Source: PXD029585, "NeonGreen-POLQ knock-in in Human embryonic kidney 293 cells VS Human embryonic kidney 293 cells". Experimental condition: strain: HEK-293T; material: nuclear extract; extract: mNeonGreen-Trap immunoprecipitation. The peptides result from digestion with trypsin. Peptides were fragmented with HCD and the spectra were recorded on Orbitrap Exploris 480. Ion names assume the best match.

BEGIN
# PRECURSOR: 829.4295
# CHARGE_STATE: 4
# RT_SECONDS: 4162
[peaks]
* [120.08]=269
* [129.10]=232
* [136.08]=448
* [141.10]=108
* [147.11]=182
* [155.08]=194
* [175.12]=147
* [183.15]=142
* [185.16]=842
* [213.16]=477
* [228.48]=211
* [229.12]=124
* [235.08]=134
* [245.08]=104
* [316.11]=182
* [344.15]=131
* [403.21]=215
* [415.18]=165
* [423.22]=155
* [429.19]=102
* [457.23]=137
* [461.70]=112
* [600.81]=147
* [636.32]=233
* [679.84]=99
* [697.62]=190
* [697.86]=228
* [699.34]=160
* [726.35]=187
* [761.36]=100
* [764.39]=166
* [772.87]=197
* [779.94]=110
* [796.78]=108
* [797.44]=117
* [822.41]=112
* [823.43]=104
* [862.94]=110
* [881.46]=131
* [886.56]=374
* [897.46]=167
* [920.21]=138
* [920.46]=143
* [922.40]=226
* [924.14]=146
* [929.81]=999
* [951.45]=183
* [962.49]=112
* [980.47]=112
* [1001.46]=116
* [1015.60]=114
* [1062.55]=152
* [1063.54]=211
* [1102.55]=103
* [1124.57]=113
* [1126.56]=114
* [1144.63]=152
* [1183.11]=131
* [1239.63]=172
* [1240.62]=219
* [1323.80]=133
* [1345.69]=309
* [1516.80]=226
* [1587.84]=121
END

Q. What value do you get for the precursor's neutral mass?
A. The calculation (m/z − 1.00728) × 4 returns 3313.689 Da.

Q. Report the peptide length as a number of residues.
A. A total of 30 residues.

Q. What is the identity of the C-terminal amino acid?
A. K, lysine.

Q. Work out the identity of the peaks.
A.
- y1 +K, 147.11
- y8, 1015.60
- y9 +E, 1144.63
- y13, 1516.80
- y14 +A, 1587.84
- y15(2+) +H, 862.94
- y17(2+) +AQ, 962.49
- y19(2+) +AE, 1062.55
- y20(2+) +Q, 1126.56
- y21(2+) +L, 1183.11
- y22(2+) +D, 1240.62
- y24(2+) +PI, 1345.69
- y24(3+), 897.46
- y25(3+) +P, 929.81
- b2 +IV, 213.16
- b4 +ED, 457.23
- y1-18, 129.10
- a2, 185.16
- internal VE, 229.12
- internal ED, 245.08
- internal EDA, 316.11
- internal VED, 344.15
- internal VEDA, 415.18
- internal PPID, 423.22
- immonium Y, 136.08

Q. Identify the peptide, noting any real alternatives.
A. IVEDAPPIDLQAEAQHASGEVEEPPRYLLK
Probability: 99%

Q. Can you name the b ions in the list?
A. b2 and b4.

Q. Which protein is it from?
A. DNA-directed RNA polymerase II subunit RPB2 (POLR2B, P30876), residues 58 to 87.

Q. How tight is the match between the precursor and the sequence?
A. By calculation the m/z is 829.4280, which means an error of +1.8 ppm.

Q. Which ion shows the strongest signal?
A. Peak at m/z 929.81, assigned y25(3+): the last 25 residues (PPIDLQAEAQHASGEVEEPPRYLLK), charge 3+.